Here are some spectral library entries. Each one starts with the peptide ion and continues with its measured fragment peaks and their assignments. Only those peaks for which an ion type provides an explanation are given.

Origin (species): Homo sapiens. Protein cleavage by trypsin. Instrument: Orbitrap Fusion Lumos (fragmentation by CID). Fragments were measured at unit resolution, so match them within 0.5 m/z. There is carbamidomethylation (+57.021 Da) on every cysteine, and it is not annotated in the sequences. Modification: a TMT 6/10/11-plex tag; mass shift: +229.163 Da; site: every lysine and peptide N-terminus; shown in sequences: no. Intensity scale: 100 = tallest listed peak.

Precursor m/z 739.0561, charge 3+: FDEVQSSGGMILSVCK
376.36; 8 y1+
418.40; 2 y5++
536.38; 87 y2+
537.36; 4 y2+ isotope
568.89; 18 y8++ or b9++
621.36; 1 b3+
634.44; 22 b10++
635.47; 16 y3+
690.99; 41 b11++
720.47; 5 b4+
722.52; 26 y4+
723.56; 2 y4+ isotope
747.56; 25 b12++
782.04; 26 b13-H2O++
791.07; 18 b13++
831.61; 100 b14-H2O++
835.57; 14 y5+
836.39; 2 y5+ isotope
840.52; 5 b14++
848.54; 10 b5+
849.55; 1 b5+ isotope
935.50; 3 b6+
948.67; 3 y6+
1267.68; 6 b10+
1380.77; 3 b11+
1493.81; 1 b12+
Probability correct: 0.99

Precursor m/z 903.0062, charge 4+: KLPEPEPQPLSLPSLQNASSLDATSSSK
376.34; 47 y1+
463.43; 65 y2+
464.41; 14 y2+ isotope
550.43; 49 y3+
577.10; 35 b6++
637.46; 58 y4+
638.47; 13 y4+ isotope
689.65; 76 b8++
738.52; 35 y5+
794.71; 80 b10++
809.54; 25 y6+
838.36; 100 b11++
924.56; 54 y7+
925.63; 14 y7+ isotope
1043.62; 87 b15++
1107.09; 20 b16++
1152.69; 10 b6+
1164.44; 11 b17++
1200.10; 46 b18++
1211.68; 14 y10+
Probability correct: 0.99

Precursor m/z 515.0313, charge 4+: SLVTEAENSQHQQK
376.34; 11 y1+
385.34; 14 y4++
430.31; 8 b2+
433.70; 36 y9+++
449.38; 26 y5++
476.71; 12 y10+++
480.46; 48 b7++
492.90; 31 y6++
529.39; 49 b3+
530.45; 6 b3+ isotope
549.94; 100 y7++
571.95; 5 b9-H2O++
581.00; 20 b9++
612.46; 11 b4-H2O+
614.48; 99 y8++ or y3-H2O+
630.48; 23 b4+
631.55; 5 b4+ isotope
649.98; 70 y9++
714.50; 15 y10++
759.54; 45 b5+
760.51; 7 b5+ isotope
764.93; 6 y11++
830.60; 14 b6+
Probability correct: 0.99